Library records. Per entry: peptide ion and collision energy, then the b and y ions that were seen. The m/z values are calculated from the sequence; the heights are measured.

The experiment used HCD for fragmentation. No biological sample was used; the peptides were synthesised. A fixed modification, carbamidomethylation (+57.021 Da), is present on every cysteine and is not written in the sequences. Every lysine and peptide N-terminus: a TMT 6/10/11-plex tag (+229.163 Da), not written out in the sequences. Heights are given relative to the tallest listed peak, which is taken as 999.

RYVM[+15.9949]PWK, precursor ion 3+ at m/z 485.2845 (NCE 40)
193.639 280 b1^2
275.171 200 b2^2
281.681 30 y2^2
324.705 160 b3^2
330.208 210 y3^2
376.276 999 y1
386.271 150 b1
398.223 50 b4^2
446.749 10 b5^2
549.335 110 b2
562.355 769 y2
648.403 160 b3
659.408 779 y3
795.438 20 b4

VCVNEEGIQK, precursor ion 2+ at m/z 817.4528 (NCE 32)
329.239 999 b1
376.276 839 y1
489.269 679 b2
504.334 819 y2
588.338 420 b3
617.418 160 y3
653.337 20 y9^2
674.440 789 y4
702.381 360 b4
803.482 549 y5
831.423 500 b5
932.525 330 y6
960.466 589 b6
1017.487 480 b7
1046.568 619 y7
1130.571 519 b8
1145.636 300 y8
1258.630 390 b9
1305.667 839 y9

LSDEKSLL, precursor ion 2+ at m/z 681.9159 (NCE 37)
245.186 10 y2
343.254 470 b1
430.286 170 b2
516.310 310 b5^2
545.313 999 b3
559.827 649 b6^2
616.369 589 b7^2
674.356 310 b4
689.476 270 y4
818.518 599 y5
933.545 170 y6
1020.577 549 y7

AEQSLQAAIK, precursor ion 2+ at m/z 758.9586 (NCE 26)
301.207 360 b1
376.276 999 y1
430.250 470 b2
489.360 340 y2
558.308 280 b3
560.397 310 y3
631.434 360 y4
645.341 240 b4
872.577 170 y6
886.483 330 b6
957.520 330 b7
959.609 230 y7
1028.557 460 b8
1087.667 290 y8
1141.641 440 b9
1216.710 130 y9

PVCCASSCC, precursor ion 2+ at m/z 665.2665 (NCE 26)
179.048 889 y1
339.079 999 y2
426.111 300 y3
426.291 190 b2
513.143 160 y4
586.322 130 b3
746.353 150 b4
817.390 579 b5
904.242 80 y7
904.422 619 b6
991.454 679 b7
1151.484 370 b8

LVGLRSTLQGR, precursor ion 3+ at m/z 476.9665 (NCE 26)
175.119 390 y1
232.140 140 y2
343.254 170 b1
360.199 200 y3
384.768 719 b5^2
428.284 120 b6^2
442.323 150 b2
473.283 310 y4
478.808 110 b7^2
494.288 180 y9^2
499.344 450 b3
535.350 490 b8^2
543.823 210 y10^2
574.331 330 y5
599.379 999 b9^2
612.428 220 b4
627.890 789 b10^2
661.363 819 y6

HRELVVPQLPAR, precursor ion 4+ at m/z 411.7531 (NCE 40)
172.108 160 y3^2
175.119 719 y1
246.156 210 y2
262.169 60 b2^2
326.690 390 b3^2
343.209 999 y3
367.229 30 b1
383.232 579 b4^2
432.766 979 b5^2
456.293 200 y4
482.301 609 b6^2
523.330 20 b2
530.827 80 b7^2
584.352 40 y5
594.856 40 b8^2
652.373 40 b3
681.404 40 y6
765.457 140 b4
864.525 300 b5
963.594 100 b6

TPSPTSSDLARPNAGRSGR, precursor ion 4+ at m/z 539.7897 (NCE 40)
175.119 350 y1
232.140 30 y2
319.172 80 y3
331.218 559 b1
385.555 460 y11^3
407.718 160 y8^2
452.908 40 y13^3
481.919 110 y14^3
515.303 999 b3
515.601 40 y15^3
521.287 70 y10^2
532.295 40 y5
547.952 260 y16^3
576.963 80 y17^3
577.829 240 y11^2
603.332 50 y6
609.314 40 y18^3
635.342 90 y12^2
678.858 100 y13^2
713.403 120 b5
722.374 240 y14^2
772.898 130 y15^2
800.435 50 b6
812.928 160 b14^2
814.428 70 y8
821.424 250 y16^2
864.940 100 y17^2
1002.494 80 b8

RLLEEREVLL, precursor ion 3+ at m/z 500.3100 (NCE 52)
132.102 636 y1
193.639 999 b1^2
245.186 136 y2
250.181 170 b2^2
306.723 227 b3^2
344.254 715 y3
371.245 806 b4^2
386.271 307 b1
435.766 897 b5^2
499.355 68 b2
513.817 114 b6^2
578.338 45 b7^2
612.439 68 b3
684.414 34 b9^2
741.482 216 b4
758.441 45 y6
870.525 443 b5
1000.567 68 y8

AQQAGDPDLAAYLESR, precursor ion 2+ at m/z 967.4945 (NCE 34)
175.119 90 y1
262.151 220 y2
301.207 170 b1
391.194 20 y3
429.266 210 b2
504.278 30 y4
557.324 200 b3
628.362 130 b4
667.341 50 y5
685.383 50 b5
738.378 50 y6
800.410 999 b6
809.415 50 y7
922.499 370 y8
1012.490 220 b8
1037.526 20 y9
1125.574 30 b9
1134.579 999 y10
1196.611 50 b10
1249.606 20 y11
1267.648 70 b11
1306.627 100 y12
1377.664 80 y13
1430.711 20 b12
1505.723 40 y14
1633.782 10 y15
1672.838 20 b14

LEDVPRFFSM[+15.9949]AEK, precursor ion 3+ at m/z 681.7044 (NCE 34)
343.254 130 b1
376.276 260 y1
470.277 130 b6^2
472.297 150 b2
505.318 140 y2
543.811 10 b7^2
576.355 240 y3
587.324 999 b3
617.345 30 b8^2
679.360 30 y9^2
686.392 380 b4
723.391 20 y4
728.895 120 y10^2
783.445 20 b5
786.408 20 y11^2
810.423 50 y5
834.419 10 b12^2
850.929 20 y12^2
957.491 20 y6
1104.560 10 y7
1467.750 10 b10
1667.830 60 b12